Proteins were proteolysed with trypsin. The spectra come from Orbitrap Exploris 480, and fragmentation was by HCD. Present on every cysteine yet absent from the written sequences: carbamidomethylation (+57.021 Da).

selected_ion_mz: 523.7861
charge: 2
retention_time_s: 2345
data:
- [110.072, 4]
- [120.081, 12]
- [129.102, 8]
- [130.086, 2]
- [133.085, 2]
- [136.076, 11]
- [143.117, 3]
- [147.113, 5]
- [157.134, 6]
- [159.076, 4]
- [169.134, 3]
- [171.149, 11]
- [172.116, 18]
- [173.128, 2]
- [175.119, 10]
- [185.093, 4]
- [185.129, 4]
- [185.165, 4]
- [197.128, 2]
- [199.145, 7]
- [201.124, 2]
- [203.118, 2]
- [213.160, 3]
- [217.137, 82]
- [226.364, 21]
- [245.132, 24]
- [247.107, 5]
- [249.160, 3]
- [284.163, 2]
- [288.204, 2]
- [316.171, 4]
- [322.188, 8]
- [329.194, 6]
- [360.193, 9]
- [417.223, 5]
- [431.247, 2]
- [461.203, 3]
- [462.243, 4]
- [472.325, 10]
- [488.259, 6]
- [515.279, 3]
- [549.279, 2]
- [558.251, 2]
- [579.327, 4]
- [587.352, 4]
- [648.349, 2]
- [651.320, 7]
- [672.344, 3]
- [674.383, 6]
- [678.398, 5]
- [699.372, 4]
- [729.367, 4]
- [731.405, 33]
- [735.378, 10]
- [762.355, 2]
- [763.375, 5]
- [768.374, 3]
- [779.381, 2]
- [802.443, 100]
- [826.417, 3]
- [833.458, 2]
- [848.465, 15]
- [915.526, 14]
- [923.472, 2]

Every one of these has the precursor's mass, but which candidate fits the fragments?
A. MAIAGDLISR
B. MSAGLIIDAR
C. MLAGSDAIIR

MLAGSDAIIR, option C.

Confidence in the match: 0.99
Peaks accounted for:
| m/z | ion |
|---|---|
| 175.119 | y_1 |
| 288.204 | y_2 |
| 472.325 | y_4 |
| 587.352 | y_5 |
| 674.383 | y_6 |
| 731.405 | y_7 |
| 802.443 | y_8 |
| 915.526 | y_9 |
| 245.132 | b_2 |
| 316.171 | b_3 |
| 217.137 | a_2 |
| 515.279 | precursor-NH3^2 |
| 157.134 | internal LA-CO |
| 185.129 | internal LA |
Apparently also in the isolation window: DAPFSEPPGPSGFHK, charge 3, m/z 523.92; its peaks: y_1 147.113, y_4 488.259, y_6 672.344, y_7 729.367, y_8 826.417, y_9 923.472